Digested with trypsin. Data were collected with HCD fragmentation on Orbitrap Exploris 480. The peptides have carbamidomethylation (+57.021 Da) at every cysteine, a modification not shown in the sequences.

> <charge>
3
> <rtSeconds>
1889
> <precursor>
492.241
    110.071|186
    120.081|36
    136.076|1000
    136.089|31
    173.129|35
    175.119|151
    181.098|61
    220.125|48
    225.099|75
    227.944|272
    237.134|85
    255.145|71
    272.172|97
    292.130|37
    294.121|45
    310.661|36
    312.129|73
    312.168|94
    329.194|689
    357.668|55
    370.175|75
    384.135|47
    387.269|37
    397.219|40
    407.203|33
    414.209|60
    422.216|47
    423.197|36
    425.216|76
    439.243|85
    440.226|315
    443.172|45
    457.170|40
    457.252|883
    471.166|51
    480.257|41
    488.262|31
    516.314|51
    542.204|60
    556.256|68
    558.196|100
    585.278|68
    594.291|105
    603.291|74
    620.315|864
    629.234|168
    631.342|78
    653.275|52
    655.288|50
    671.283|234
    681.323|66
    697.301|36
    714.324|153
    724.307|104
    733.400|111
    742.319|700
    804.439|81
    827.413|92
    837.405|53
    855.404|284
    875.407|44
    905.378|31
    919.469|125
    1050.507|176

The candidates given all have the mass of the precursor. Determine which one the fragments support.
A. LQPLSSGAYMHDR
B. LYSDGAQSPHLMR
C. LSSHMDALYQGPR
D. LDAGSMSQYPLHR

Candidate C. The b and y ion matches total 2 for A, 3 for B, 17 for C and 2 for D.

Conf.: high
Annotation:
136.076: immonium Y
457.252: y4
620.315: y5
742.319: b7
329.194: y3
440.226: y4-17
855.404: b8
671.283: b6
110.071: immonium H
1050.507: y9
714.324: a7
175.119: y1
919.469: y8
733.400: y6
594.291: y10^2
724.307: b7-18
272.172: y2
312.168: y3-17
827.413: a8
439.243: y4-18
804.439: y7
425.216: b4
225.099: internal-SH
603.291: y5-17
312.129: internal-SSH
255.145: y2-17
556.256: b5
585.278: y10-18^2
681.323: y12^2
653.275: b6-18
471.166: internal-SHMD
384.135: internal-HMD
443.172: internal-SSHM
294.121: internal-SSH-18
397.219: a4
292.130: internal-YQ
310.661: y5^2
173.129: a2
407.203: b4-18